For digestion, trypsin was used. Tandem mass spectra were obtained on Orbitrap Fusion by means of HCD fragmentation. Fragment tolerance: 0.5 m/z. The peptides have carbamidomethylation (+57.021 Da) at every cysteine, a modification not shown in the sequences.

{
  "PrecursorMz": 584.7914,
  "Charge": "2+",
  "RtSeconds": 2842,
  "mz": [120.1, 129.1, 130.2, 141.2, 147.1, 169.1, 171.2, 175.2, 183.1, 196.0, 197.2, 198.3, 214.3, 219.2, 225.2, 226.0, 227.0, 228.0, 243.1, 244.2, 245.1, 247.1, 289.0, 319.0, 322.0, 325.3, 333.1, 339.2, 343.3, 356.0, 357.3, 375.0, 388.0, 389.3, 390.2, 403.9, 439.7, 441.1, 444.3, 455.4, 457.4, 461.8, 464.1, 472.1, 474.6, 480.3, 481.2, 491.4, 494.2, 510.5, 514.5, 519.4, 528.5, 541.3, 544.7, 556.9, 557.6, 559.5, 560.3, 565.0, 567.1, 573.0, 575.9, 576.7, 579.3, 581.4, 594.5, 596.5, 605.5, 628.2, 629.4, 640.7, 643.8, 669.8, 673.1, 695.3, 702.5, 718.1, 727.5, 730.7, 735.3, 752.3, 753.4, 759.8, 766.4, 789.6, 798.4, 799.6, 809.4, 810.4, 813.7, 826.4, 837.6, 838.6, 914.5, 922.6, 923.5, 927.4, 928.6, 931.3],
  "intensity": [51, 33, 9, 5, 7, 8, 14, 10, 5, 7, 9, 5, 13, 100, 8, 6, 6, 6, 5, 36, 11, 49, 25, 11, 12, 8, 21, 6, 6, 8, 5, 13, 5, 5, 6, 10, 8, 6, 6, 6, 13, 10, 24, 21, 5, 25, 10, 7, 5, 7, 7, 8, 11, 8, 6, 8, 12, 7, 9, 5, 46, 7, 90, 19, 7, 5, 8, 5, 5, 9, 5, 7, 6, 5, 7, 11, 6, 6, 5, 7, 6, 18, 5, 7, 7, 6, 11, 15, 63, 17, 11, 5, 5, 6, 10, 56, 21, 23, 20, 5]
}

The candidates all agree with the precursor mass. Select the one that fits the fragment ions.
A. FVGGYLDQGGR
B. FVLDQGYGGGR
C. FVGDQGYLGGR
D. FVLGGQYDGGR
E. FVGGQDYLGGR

FVLGGQYDGGR (D). Looking at matched b and y ions, we get 6 for A, 6 for B, 6 for C, 11 for D and 6 for E.

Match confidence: confident
Fragment matches:
175.2  y1
219.2  a2
247.1  b2
289.0  y3
403.9  y4
461.8  y9 2+
567.1  y5
575.9  precursor-H2O 2+
695.3  y6
735.3  y7-NH3
752.3  y7
753.4  y7 M+1
809.4  y8
810.4  y8 M+1
922.6  y9
923.5  y9 M+1